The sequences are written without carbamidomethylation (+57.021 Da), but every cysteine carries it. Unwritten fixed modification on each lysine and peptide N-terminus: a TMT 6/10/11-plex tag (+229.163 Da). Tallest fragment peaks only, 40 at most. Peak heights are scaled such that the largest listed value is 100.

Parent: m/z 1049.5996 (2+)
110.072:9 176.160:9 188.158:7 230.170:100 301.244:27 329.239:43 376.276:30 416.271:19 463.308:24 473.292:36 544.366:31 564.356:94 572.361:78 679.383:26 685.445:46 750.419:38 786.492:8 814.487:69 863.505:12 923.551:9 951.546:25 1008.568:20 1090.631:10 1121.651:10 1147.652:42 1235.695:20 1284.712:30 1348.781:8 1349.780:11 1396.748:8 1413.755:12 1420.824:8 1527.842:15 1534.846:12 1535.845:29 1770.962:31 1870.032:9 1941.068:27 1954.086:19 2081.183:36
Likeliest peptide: VSGVIEHGLNIADTSK
Match confidence: firm
Also possible: none
Mods: only the fixed ones
Formula: C86[13C]8H158N22[15N]2O29
Precursor error: +0.5 ppm
Intensity explained: 82%
Cleavages seen: 15 of 15
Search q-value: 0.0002
Source protein: L-threonine dehydratase catabolic TdcB (tdcB, Q99U50)
Residues the ladder does not order: none
Marked peaks: 376.28 = y1 +K, 463.31 = y2 +S, 564.36 = y3 +T, 679.38 = y4 +D, 750.42 = y5 +A, 863.51 = y6 +I, 1090.63 = y8 +LN, 1147.65 = y9 +G, 1284.71 = y10 +H, 1413.76 = y11 +E, 329.24 = b1 +V, 416.27 = b2 +S, 473.29 = b3 +G, 572.36 = b4 +V, 685.45 = b5 +I, 814.49 = b6 +E, 951.55 = b7 +H, 1008.57 = b8 +G, 1121.65 = b9 +L, 1235.70 = b10 +N, 1348.78 = b11 +I, 1534.85 = b13 +AD, 301.24 = a1, 544.37 = a4, 786.49 = a6, 923.55 = a7, 110.07 = immonium H, 230.17 = whole tag, 1349.78 = b11 isotope

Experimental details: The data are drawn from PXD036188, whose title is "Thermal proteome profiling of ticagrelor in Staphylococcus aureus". Origin (species): Staphylococcus aureus. Recorded for this sample: tmt mix: ticagrelor doses and temperatures (2D thermal proteome profiling). The sample was digested using trypsin. The instrument used was Q Exactive.